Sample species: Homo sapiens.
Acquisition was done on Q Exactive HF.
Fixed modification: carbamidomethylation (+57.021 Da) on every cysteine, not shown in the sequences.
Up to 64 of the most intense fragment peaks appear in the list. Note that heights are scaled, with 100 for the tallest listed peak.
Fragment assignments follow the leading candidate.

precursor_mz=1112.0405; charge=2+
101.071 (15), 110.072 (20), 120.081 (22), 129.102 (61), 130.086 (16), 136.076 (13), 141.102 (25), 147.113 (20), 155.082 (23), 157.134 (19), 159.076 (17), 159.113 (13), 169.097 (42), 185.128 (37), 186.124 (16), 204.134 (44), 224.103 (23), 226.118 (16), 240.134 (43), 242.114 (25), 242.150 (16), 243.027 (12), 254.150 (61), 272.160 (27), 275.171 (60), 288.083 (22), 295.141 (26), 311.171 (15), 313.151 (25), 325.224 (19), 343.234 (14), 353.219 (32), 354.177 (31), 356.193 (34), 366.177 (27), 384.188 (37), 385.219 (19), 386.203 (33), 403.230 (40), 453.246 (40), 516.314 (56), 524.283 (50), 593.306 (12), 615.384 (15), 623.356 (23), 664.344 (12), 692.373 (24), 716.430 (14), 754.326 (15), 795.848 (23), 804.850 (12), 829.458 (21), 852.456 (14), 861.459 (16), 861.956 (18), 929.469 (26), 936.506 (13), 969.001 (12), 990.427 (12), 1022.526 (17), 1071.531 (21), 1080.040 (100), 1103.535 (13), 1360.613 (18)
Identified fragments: 147.113 y1 +K; 204.134 y2 +G; 275.171 y3 +A; 403.230 y4 +Q; 516.314 y5 +L; 615.384 y6 +V; 716.430 y7 +T; 861.459 y15^2; 288.083 b3 +DGD; 990.427 b9; 1360.613 b12 +EQL; 754.326 b13^2 +M[+15.9949]; 804.850 b14^2 +T; 129.102 y1-H2O; 130.086 y1-NH3; 186.124 y2-H2O; 385.219 y4-H2O; 386.203 y4-NH3; 829.458 y15-CH4SO^2; 852.456 y15-H2O^2; 795.848 b14-H2O^2; 1080.040 precursor-CH4SO^2; 1103.535 precursor-NH3^2; 101.071 Imm-Q; 120.081 Imm-F; 861.956 y15^2 13C
Candidate: DGDVDQGFREQLM[+15.9949]TVLQAGK (99%)
Mods: oxidation on M13; Chemical formula: C93H151N27O34S; Calculated monoisotopic mass: 2222.0637 Da; Mass error: +1.2 ppm; Backbone bonds with an ion: 11 of 19; Protein: Myb-binding protein 1A (MYBBP1A, Q9BQG0); Protein positions: 749-768; Protein's organism: Homo sapiens; Order not fixed by the main ion series: D1-D3, V4-D5, Q6-R9, E10-L12